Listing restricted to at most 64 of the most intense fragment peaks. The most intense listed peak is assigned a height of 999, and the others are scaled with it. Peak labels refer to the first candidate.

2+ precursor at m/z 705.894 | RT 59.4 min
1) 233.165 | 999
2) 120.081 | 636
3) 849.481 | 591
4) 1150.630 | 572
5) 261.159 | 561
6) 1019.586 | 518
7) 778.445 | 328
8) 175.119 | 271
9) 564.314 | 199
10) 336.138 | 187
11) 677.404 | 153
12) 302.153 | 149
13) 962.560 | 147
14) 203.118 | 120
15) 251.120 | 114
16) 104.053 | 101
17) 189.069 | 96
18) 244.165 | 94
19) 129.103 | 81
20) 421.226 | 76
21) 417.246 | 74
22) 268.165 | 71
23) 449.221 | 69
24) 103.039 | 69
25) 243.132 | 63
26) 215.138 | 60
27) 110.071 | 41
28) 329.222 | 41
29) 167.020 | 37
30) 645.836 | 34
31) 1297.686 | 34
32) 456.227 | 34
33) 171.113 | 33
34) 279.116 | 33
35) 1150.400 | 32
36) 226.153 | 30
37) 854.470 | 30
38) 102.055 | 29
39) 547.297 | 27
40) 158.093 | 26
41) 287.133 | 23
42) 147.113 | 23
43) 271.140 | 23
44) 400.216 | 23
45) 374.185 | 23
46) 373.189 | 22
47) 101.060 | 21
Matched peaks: y1 = 175.119; y3 = 417.246; y4 = 564.314; y5 = 677.404; y6 = 778.445; y7 = 849.481; y8 = 962.560; y9 = 1019.586; y10 = 1150.630; y11 = 1297.686; b2 = 261.159; b4 = 449.221; y1-17 = 158.093; y2-17 = 287.133; y3-17 = 400.216; b3-18 = 374.185; a2 = 233.165; a4 = 421.226; int GL = 171.113; int MG = 189.069; int TI = 215.138; int LE = 243.132; int FM-28 = 251.120; int FM = 279.116; int MGL = 302.153; int FMG = 336.138; int MGLA = 373.189; Imm-E = 102.055; Imm-M = 104.053; Imm-F = 120.081
Peptide matches: {"IFMGLATIFLER": "high"}
Modifications: none; Elemental formula: C67H107N15O16S; Theoretical neutral mass: 1409.7741 Da; Matched intensity: 88%; Observed mass: 1409.773 Da; Order not fixed by the main ion series: L10-E11

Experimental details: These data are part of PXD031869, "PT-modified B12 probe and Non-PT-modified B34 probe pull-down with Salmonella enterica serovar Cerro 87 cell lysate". In terms of species, the sample is from Salmonella enterica subsp. enterica serovar Cerro. Recorded for this sample: strain: Cerro 87; material: cell lysate pull-down; medium: LB; treatment: PT-modified DNA probe B12 pull-down. The protein sample was treated with trypsin for digestion. Mass spectrometer used: Q Exactive.